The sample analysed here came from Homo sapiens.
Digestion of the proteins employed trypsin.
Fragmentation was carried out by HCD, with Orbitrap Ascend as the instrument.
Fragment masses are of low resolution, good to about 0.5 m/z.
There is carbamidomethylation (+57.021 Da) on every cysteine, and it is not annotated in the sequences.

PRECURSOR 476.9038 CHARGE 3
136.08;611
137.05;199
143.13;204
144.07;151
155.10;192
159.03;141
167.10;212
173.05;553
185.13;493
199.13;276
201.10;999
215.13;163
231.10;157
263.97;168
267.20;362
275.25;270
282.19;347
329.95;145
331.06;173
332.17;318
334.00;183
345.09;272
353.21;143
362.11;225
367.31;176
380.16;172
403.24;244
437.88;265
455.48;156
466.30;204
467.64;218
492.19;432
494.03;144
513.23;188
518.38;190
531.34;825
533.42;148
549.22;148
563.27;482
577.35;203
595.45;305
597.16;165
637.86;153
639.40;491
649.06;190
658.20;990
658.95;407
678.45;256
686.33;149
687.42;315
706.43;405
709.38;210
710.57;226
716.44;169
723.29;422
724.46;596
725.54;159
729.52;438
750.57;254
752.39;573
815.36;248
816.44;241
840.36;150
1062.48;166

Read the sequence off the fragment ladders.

Precursor m/z 476.9038 at 3+ works out to 1427.690 Da neutral mass.

y ladder, read from the C-terminal end, beginning with water plus a proton (19.018):
y ion 185.13: +166.11 = a gap that this step does not resolve
y ion 332.17: +147.04 = F
y ion 492.19: +160.02 = C(+57.02)
y ion 563.27: +71.08 = A
y ion 723.29: +160.02 = C(+57.02)
y ion 1062.48: +339.19 = a gap that this step does not resolve
Intact peptide (MH+) less the final y ion: 366.22 = a gap that this step does not resolve

For the b series, read from the N-terminus and start from a proton (1.007):
b2 201.10: +200.09 = tentatively A + E, or L/I + S, or T + V, order unknown
b ion 367.31: +166.21 = a gap that this step does not resolve
b ion 577.35: +210.04 = tentatively L/I + P, order unknown
b ion 706.43: +129.08 = E

Partial sequence: [200.09 Da][166.21 Da][210.04 Da]ECACF[166.11 Da].

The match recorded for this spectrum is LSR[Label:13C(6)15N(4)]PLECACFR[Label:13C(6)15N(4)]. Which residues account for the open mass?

200.09: LS, 200.116 by calculation
166.21: R[Label:13C(6)15N(4)], 166.109 by calculation
210.04: PL, 210.137 by calculation
166.11: R[Label:13C(6)15N(4)], 166.109 by calculation
The whole peptide comes to 1427.692 Da, against 1427.690 measured.

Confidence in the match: near certain
Peaks accounted for:
m/z 167.10: y1-H2O or y2 2+
m/z 173.05: a2
m/z 185.13: y1
m/z 201.10: b2
m/z 282.19: y4 2+
m/z 332.17: y2
m/z 362.11: y5 2+
m/z 367.31: b3
m/z 492.19: y3
m/z 549.22: b9 2+
m/z 563.27: y4
m/z 577.35: b5
m/z 658.20: y10 2+
m/z 706.43: b6
m/z 723.29: y5
m/z 1062.48: y8